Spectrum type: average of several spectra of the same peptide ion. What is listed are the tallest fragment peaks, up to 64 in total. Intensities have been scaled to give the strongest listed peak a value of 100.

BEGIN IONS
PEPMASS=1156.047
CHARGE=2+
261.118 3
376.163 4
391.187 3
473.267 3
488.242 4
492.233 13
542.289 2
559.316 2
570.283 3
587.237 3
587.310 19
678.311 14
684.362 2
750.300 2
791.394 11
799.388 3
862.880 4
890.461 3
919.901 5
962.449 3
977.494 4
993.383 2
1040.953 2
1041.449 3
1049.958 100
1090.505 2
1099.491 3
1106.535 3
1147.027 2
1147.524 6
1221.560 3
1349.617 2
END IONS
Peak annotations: y3 391.19, y4 492.23, y5 678.31, y6 791.39, y7 890.46, y8 977.49, y9 1106.54, y10 1221.56, y11 1349.62, y14^2 862.88, y15^2 919.90, y17^2 1049.96, y18^2 1099.49, b4 473.27, b5 587.31, b6 684.36, b7 799.39, b8 962.45, b9 1090.51, y17-H2O^2 1040.95, y17-NH3^2 1041.45, b5-NH3 570.28, a5 559.32, precursor-H2O^2 1147.03, precursor-NH3^2 1147.52, PY internal 261.12, PYNPD internal 587.24, PYNPDY internal 750.30
Best hit: LVPYNPDYQDESVLWTESR
Reliability: confident, 99%
PTMs: none | Elemental formula: C104H151N25O35 | Calculated mass: 2310.0804 Da

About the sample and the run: Material from Zea mays was analysed. MS/MS fragmentation: CID.